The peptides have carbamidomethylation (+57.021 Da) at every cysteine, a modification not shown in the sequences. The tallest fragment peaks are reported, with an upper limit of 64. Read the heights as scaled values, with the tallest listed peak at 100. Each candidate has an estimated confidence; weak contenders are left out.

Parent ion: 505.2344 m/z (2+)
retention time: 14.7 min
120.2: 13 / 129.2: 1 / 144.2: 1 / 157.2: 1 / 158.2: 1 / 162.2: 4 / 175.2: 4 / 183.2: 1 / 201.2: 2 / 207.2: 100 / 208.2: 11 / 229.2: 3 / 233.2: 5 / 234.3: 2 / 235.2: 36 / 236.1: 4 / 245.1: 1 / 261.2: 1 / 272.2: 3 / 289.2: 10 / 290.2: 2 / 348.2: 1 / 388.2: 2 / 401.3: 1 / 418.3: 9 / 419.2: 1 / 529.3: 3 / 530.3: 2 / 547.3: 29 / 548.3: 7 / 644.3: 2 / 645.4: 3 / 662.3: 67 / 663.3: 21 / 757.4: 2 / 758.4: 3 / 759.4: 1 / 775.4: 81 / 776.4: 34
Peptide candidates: {"SFLDEENR": 0.99}
Molecular formula: C42H64N12O17
Calculated mass: 1008.4512 Da
Error: +3.0 ppm
Explained intensity: 89%
Bond coverage: 6 of 7
Stretches of unproven order: S1-F2
Matched peaks:
120.2 imm. F
175.2 y1
207.2 a2
235.2 b2
272.2 y2-NH3
289.2 y2
418.3 y3
419.2 y3+i
529.3 y4-H2O
547.3 y4
548.3 y4+i
645.4 y5-NH3
662.3 y5
663.3 y5+i
758.4 y6-NH3
759.4 y6-NH3+i
775.4 y6
776.4 y6+i

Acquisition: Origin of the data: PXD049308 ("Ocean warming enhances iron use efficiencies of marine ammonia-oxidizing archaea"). Organism of origin: Nitrosopumilus maritimus SCM1. The sample: strain: SCM1; material: whole cells; medium: trace metal clean medium with 1 mM ammonia. The proteins underwent trypsin digestion. Instrument = Orbitrap Fusion. Fragment m/z values are accurate only to about 0.5.